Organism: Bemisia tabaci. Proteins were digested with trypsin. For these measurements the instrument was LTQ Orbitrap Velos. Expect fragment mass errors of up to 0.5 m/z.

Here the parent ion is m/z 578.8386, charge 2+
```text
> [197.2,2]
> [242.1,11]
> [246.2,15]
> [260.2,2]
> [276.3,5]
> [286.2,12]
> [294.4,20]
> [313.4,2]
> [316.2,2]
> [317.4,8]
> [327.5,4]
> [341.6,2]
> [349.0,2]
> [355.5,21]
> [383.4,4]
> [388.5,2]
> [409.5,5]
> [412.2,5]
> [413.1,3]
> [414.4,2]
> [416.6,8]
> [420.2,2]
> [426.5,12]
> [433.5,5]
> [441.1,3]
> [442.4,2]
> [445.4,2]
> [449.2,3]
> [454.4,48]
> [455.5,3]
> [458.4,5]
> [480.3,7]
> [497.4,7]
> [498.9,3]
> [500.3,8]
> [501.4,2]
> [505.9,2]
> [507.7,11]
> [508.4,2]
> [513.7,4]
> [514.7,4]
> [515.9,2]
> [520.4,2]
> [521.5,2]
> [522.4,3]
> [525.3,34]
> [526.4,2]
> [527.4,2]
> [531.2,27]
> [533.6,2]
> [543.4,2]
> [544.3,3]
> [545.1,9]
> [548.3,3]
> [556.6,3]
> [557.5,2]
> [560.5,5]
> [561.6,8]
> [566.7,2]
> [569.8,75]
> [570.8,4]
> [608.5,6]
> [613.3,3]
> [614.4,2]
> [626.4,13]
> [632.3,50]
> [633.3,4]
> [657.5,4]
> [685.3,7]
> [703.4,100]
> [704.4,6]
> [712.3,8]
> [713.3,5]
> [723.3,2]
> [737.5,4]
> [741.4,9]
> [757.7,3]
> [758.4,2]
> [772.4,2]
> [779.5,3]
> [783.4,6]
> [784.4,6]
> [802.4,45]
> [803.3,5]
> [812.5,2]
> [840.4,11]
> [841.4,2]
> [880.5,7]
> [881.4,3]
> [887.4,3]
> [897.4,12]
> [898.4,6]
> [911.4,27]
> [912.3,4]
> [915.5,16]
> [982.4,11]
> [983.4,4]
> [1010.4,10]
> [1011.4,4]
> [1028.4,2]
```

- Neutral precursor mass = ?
  Applying (m/z − 1.00728) × 2 yields 1155.663 Da.

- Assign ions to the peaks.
  246.2	y2 +AR
531.2	y5 +DVA
632.3	y6 +T
703.4	y7 +A
802.4	y8 +V
915.5	y9 +L
507.7	y10^2 +V
242.1	b3 +AAV
454.4	b5 +LV
525.3	b6 +A
626.4	b7 +T
741.4	b8 +D
840.4	b9 +V
911.4	b10 +A
685.3	y7-18
897.4	y9-18
723.3	b8-18
569.8	prec-18^2
455.5	b5 isotope
526.4	b6 isotope
633.3	y6 isotope
704.4	y7 isotope
803.3	y8 isotope
841.4	b9 isotope
912.3	b10 isotope

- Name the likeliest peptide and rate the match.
  AAVLVATDVAAR
How sure: 99%

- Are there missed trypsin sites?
  No.

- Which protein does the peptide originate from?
  RNA helicase (BEMITA_LOCUS7489, A0A9P0AC14), residues 409 to 420.